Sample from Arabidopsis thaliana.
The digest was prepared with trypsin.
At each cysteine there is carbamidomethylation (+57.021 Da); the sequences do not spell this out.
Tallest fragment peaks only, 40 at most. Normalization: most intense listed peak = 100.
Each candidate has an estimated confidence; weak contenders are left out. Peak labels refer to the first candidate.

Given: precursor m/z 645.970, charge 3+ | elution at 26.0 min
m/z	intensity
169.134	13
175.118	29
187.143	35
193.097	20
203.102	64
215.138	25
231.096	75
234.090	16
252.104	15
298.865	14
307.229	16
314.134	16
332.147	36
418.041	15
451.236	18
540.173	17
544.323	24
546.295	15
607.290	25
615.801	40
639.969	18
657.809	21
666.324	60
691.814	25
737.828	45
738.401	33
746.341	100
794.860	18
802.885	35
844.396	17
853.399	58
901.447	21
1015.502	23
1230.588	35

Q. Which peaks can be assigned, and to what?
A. 746.341 [y14++] | 231.096 [b2] | 203.102 [a2] | 666.324 [y13++] | 853.399 [y16++] | 737.828 [y14-NH3++] | 615.801 [y12++] | 332.147 [b3] | 802.885 [y15++] | 1230.588 [y12] | 187.143 [internal TL-CO] | 738.401 [y7] | 175.118 [y1] | 215.138 [internal TL] | 607.290 [y12-NH3++] | 544.323 [y5] | 1015.502 [y9] | 657.809 [y13-NH3++] | 901.447 [y8] | 639.969 [precursor-H2O+++] | 451.236 [y8++] | 844.396 [y16-H2O++] | 314.134 [b3-H2O]

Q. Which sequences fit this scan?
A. TETLCTGTGNYGHGNVVR (99%)

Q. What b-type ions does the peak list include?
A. b2 and b3.

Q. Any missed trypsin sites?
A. Zero.